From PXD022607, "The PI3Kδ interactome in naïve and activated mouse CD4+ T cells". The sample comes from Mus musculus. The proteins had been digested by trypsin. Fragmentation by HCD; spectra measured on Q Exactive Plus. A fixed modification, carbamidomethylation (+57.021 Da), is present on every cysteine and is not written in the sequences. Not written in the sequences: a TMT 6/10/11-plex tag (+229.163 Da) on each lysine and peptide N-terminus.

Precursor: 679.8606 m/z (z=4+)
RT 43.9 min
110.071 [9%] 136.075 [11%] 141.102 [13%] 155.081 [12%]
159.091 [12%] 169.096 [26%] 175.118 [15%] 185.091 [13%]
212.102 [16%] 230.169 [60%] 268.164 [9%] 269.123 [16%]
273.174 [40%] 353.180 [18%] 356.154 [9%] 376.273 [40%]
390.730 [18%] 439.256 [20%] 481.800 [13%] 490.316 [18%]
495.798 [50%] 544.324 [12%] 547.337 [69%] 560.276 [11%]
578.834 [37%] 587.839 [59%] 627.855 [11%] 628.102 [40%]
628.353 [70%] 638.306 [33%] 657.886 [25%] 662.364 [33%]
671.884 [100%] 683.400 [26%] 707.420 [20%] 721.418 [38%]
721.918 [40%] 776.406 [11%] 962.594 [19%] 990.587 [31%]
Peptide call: RPAEPPLPSPAVPGGGSGSNN[+0.9840]GNK - very strong
Mods: deamidation on N21; Calculated monoisotopic mass: 2715.4346 Da; Error: -7.8 ppm; Share of listed intensity explained: 76%
Assignments: 141.102 [internal PA-CO]; 155.081 [internal PG]; 169.096 [internal PA]; 185.091 [internal PS]; 212.102 [internal PGG]; 230.169 [whole tag]; 268.164 [internal PAV]; 269.123 [internal PGGG]; 353.180 [internal PSPA]; 356.154 [internal PGGGS]; 376.273 [y1]; 390.730 [b5++]; 439.256 [b6++]; 490.316 [y2]; 495.798 [b7++]; 544.324 [b8++]; 547.337 [y3]; 578.834 [b9-H2O++]; 587.839 [b9++]; 627.855 [b10-NH3++]; 638.306 [y12++]; 662.364 [y4]; 671.884 [b11++]; 683.400 [b4]; 721.418 [b12++]; 721.918 [b12++ iso1]; 776.406 [y5]; 962.594 [a7]; 990.587 [b7]